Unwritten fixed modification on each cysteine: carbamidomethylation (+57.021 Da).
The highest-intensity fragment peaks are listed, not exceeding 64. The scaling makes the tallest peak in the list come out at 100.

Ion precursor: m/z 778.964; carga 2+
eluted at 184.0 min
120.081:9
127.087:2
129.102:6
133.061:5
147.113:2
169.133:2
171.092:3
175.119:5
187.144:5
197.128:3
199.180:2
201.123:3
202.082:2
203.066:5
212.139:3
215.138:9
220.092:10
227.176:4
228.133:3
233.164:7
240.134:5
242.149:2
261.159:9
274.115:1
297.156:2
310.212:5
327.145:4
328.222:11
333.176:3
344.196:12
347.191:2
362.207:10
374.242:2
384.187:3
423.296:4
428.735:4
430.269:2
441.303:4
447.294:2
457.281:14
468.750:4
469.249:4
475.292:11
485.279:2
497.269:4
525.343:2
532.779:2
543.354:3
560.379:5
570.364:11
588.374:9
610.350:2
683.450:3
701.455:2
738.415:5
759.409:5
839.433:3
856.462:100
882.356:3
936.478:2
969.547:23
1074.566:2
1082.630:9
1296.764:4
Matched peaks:
y_1	175.12
y_8	759.41
y_9	856.46
y_9++	428.74
y_10	969.55
y_10++	485.28
y_11	1082.63
y_13	1296.76
b_2	261.16
b_3	362.21
b_4	475.29
b_5	588.37
b_6	701.46
y_9-NH3	839.43
b_3-H2O	344.20
b_4-H2O	457.28
b_5-H2O	570.36
b_6-H2O	683.45
a_2	233.16
a_4	447.29
a_5	560.38
internal-IT-CO	187.14
internal-IT-H2O	197.13
internal-LL-CO	199.18
internal-IT	215.14
internal-LL	227.18
internal-ITL-H2O	310.21
internal-ITL	328.22
internal-ITLL	441.30
immonium F	120.08
Peptide call: FITLLLPGGAQTAVR (99%)
Mods: none; Formula: C72H121N19O19; Calculated mass: 1555.9086 Da; Share of listed intensity explained: 73%; From protein: Transformation/transcription domain-associated protein (TRRAP, Q9Y4A5); Observed mass: 1555.913 Da; Stretches of unproven order: F1-I2, G8-V14

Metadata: Species: Homo sapiens. Protein cleavage by trypsin. Method used for fragmentation: HCD.